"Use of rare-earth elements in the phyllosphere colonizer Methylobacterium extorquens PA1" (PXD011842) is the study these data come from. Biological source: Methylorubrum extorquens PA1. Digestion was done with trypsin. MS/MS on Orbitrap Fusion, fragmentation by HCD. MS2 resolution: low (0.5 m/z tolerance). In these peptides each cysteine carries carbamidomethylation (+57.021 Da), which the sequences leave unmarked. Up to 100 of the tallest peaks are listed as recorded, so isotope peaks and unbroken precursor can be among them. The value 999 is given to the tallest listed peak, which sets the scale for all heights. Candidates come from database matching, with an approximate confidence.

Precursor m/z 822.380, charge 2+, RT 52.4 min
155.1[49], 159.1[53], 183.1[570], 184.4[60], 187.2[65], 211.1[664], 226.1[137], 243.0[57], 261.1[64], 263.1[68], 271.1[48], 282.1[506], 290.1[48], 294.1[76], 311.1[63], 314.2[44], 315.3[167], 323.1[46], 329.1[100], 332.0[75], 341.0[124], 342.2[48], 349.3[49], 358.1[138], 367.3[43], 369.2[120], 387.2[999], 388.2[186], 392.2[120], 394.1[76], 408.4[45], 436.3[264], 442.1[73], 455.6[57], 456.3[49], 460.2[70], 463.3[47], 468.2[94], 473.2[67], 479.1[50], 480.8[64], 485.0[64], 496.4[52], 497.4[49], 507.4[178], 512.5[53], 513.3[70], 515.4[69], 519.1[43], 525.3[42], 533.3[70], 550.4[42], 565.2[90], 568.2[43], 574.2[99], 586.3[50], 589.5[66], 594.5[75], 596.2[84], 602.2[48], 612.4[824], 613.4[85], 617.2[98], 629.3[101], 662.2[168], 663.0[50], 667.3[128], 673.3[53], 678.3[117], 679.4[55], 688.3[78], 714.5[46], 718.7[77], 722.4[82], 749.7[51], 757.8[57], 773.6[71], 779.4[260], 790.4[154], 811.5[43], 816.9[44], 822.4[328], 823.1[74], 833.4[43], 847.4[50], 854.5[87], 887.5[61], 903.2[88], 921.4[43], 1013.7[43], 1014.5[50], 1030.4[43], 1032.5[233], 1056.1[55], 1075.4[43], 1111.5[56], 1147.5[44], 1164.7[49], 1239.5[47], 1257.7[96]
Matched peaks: 387.2: y4, 515.4: y6 +GA, 612.4: y7 +P, 854.5: y10 +GGQ, 263.1: b2 +MM, 392.2: b3 +E, 463.3: b4 +A, 662.2: b6 +QA, 790.4: b7 +Q, 847.4: b8 +G, 1032.5: b10 +GQ, 159.1: y2-H2O, 369.2: y4-H2O, 594.5: y7-H2O, 722.4: y8-H2O, 1164.7: y13-NH3, 574.2: b5-NH3, 887.5: b9-NH3, 1014.5: b10-H2O, 1111.5: b11-H2O, 388.2: y4 13C, 613.4: y7 13C
Match: MMEAQAQGGQPGAPLAS - 99%
Modified residues: none
Formula: C67H110N20O24S2
Bonds covered: 9 of 16
Protein: Protein-export protein SecB (secB, A0A1S1P824)
Residues: 152-168
Order taken from the database: Q5-A6, G9-Q10, G12-A13, P14-S17